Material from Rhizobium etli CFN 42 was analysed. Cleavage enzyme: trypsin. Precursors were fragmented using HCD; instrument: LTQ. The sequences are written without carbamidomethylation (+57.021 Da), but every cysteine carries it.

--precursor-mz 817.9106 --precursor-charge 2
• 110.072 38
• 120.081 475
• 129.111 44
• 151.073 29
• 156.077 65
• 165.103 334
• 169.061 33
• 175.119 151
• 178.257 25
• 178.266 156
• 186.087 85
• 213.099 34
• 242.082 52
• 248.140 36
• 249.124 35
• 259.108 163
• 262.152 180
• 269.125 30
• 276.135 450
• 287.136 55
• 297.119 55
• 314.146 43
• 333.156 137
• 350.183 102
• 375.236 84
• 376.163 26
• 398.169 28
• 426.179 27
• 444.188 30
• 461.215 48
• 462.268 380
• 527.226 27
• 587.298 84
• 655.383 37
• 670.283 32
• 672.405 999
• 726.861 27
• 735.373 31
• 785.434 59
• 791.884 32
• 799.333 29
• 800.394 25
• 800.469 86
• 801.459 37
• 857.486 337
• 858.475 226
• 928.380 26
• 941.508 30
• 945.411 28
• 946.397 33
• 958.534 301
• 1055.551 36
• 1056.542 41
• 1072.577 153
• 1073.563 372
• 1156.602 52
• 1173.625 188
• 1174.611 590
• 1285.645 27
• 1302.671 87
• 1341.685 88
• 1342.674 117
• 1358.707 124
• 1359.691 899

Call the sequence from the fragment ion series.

A neutral mass of 1633.807 Da follows from the precursor at m/z 817.9106 with charge 2+.

We read the y series from the C-terminus, starting from water plus a proton (19.018):
y1 175.119: +156.101 = R
y2 262.152: +87.033 = S
y3 375.236: +113.084 = L/I
y4 462.268: +87.032 = S
y6 672.405: +210.137 = a gap (could be L/I + P, in either order)
y7 800.469: +128.064 = Q
y8 857.486: +57.017 = G
y9 958.534: +101.048 = T
y10 1073.563: +115.029 = a gap consistent with D
y11 1174.611: +101.048 = T
y12 1302.671: +128.060 = Q
y13 1359.691: +57.020 = G
From the last y ion to the intact peptide (MH+): 275.12 = a gap (could be F + Q, or K + M(+15.99), in either order)

b ladder from the N-terminus, baseline proton = 1.007:
b2 276.135: +275.128 = a gap (could be F + Q, or K + M(+15.99), in either order)
b3 333.156: +57.021 = G
b4 461.215: +128.059 = Q

Reading, N- to C-terminus: <gap 275.128>GQT<gap 115.029>TGQ<gap 210.137>SLSR (unresolved stretches are given as masses). L is written for L/I.

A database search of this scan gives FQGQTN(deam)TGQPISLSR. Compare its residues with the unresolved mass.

275.128: FQ, 275.127 by calculation
115.029: N(deam), 115.027 by calculation
210.137: PI, 210.137 by calculation
Peptide mass: 1633.806 Da (calculated).

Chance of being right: 99%
Fragment ions:
imm. F 120.081
y1 175.119
QG internal 186.087
a2 248.140
b2-NH3 259.108
y2 262.152
GQT-H2O internal 269.125
b2 276.135
GQT internal 287.136
QGQ internal 314.146
b3 333.156
y3 375.236
b4-NH3 444.188
b4 461.215
y4 462.268
y6-NH3 655.383
y6 672.405
y14-H2O²⁺ 735.373
y7 800.469
y8 857.486
y9-NH3 941.508
b9-H2O 945.411
b9-NH3 946.397
y9 958.534
y10-H2O 1055.551
y10-NH3 1056.542
y10 1073.563
y11-H2O 1156.602
y11 1174.611
y12-NH3 1285.645
y12 1302.671
y13-H2O 1341.685
y13-NH3 1342.674
y13 1359.691